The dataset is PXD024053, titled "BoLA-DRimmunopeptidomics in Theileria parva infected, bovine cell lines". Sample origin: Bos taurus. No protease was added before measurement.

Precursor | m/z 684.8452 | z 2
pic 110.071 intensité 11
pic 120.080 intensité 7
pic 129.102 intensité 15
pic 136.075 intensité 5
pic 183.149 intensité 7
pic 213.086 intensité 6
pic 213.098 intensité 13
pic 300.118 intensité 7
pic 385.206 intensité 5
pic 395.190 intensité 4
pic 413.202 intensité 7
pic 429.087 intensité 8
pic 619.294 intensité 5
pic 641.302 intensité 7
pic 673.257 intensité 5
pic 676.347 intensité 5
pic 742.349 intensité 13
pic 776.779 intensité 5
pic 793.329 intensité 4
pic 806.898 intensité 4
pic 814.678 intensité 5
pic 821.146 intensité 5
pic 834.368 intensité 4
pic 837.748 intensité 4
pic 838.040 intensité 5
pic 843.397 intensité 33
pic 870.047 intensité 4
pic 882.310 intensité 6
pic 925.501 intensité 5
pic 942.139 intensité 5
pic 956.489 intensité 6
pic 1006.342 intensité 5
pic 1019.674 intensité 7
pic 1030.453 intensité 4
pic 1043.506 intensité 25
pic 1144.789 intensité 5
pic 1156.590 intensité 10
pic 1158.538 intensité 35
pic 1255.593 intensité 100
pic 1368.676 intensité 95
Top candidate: LPDSLTTWEIHG
ID confidence: 0.99
PTMs: none | Elemental formula: C62H93N15O20 | Calculated monoisotopic mass: 1367.6721 Da | Intensity explained: 76% | Cleavages seen: 8 of 11 | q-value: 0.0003 | Neutral mass: 1367.676 Da
Explained peaks:
110.071: H immonium
183.149: a(2)
213.086: int(PD)
213.098: y(2)
300.118: int(PDS)
385.206: a(4)
395.190: b(4)-H2O
413.202: b(4)
619.294: y(11)-H2O(2+)
641.302: y(5)
742.349: y(6)
843.397: y(7)
956.489: y(8)
1043.506: b(9)
1156.590: b(10)
1158.538: y(10)
1255.593: y(11)
1368.676: precursor